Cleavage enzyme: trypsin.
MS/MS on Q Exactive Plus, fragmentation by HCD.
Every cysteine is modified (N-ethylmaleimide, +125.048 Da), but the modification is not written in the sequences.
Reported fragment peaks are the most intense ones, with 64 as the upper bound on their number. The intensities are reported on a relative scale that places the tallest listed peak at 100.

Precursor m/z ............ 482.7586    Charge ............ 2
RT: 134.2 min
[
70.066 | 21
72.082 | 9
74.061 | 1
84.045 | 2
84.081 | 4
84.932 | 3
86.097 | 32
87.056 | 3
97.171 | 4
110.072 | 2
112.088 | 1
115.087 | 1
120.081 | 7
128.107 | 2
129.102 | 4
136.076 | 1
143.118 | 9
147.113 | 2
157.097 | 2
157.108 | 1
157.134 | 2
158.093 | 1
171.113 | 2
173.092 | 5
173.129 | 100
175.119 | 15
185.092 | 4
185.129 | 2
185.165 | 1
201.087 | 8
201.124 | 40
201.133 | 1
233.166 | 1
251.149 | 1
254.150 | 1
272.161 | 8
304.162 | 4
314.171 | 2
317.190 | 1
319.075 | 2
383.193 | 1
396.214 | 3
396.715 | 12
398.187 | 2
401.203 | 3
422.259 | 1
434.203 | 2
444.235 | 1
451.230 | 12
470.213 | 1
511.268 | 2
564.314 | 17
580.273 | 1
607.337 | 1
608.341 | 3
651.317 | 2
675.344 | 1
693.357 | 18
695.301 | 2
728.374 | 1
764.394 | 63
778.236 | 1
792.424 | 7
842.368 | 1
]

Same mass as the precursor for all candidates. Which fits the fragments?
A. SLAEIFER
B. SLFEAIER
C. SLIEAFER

Candidate A, SLAEIFER. Count the b and y ions that match: 9 for A, 4 for B and 6 for C.

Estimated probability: 0.99
Peak labels: 84.045: imm. E-H2O | 86.097: imm. L/I | 112.088: imm. R-NH3 | 120.081: imm. F | 157.108: y1-H2O | 157.134: LA-CO internal | 158.093: y1-NH3 | 173.092: AE-CO internal | 173.129: a2 | 175.119: y1 | 185.129: LA internal | 201.087: AE internal | 201.124: b2 | 254.150: b3-H2O | 272.161: b3 | 304.162: y2 | 314.171: LAE internal | 383.193: b4-H2O | 401.203: b4 | 434.203: y3-NH3 | 451.230: y3 | 564.314: y4 | 675.344: y5-H2O | 693.357: y5 | 764.394: y6